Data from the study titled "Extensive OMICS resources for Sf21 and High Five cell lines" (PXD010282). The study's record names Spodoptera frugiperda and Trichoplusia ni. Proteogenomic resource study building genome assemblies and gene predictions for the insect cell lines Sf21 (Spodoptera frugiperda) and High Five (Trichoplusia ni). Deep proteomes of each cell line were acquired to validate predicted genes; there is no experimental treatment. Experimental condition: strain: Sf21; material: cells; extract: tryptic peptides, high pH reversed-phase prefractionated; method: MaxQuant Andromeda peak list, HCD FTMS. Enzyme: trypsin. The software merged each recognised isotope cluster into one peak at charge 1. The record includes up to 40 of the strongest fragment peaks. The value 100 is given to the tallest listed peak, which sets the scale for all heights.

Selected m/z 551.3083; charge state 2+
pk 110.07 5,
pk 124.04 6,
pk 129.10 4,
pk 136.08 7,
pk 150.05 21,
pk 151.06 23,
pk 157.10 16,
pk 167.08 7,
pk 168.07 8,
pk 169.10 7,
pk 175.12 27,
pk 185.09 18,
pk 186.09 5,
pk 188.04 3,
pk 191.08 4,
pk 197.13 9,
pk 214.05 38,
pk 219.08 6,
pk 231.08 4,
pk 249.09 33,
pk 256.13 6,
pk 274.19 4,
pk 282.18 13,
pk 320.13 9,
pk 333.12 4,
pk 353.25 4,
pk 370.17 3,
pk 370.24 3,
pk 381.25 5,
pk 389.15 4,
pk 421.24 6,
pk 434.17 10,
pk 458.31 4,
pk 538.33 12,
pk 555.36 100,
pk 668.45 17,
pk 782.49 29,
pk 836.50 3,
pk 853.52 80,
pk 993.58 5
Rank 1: TM[Oxidation]ANIPALVR
Match confidence: very high
Chemical formula: C47H84N14O14S | Matched intensity: 71% | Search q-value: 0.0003 | Precursor neutral mass: 1100.602 Da | Order taken from the database: T1-M2, A7-L8
Assignments:
pk 110.07 5 "none",
pk 124.04 6 "none",
pk 129.10 4 "none",
pk 136.08 7 "none",
pk 150.05 21 "none",
pk 151.06 23 "none",
pk 157.10 16 "none",
pk 167.08 7 "none",
pk 168.07 8 "none",
pk 169.10 7 "internal PA",
pk 175.12 27 "y1",
pk 185.09 18 "b2-64",
pk 186.09 5 "internal AN",
pk 188.04 3 "none",
pk 191.08 4 "internal M[Oxidation]A-28",
pk 197.13 9 "none",
pk 214.05 38 "none",
pk 219.08 6 "internal M[Oxidation]A",
pk 231.08 4 "b2-18",
pk 249.09 33 "b2",
pk 256.13 6 "b3-64",
pk 274.19 4 "y2",
pk 282.18 13 "internal IPA",
pk 320.13 9 "b3",
pk 333.12 4 "internal M[Oxidation]AN",
pk 353.25 4 "none",
pk 370.17 3 "b4-64",
pk 370.24 3 "y3-17",
pk 381.25 5 "internal PALV",
pk 389.15 4 "none",
pk 421.24 6 "none",
pk 434.17 10 "b4",
pk 458.31 4 "y4",
pk 538.33 12 "y5-17",
pk 555.36 100 "y5",
pk 668.45 17 "y6",
pk 782.49 29 "y7",
pk 836.50 3 "y8-17",
pk 853.52 80 "y8",
pk 993.58 5 "none"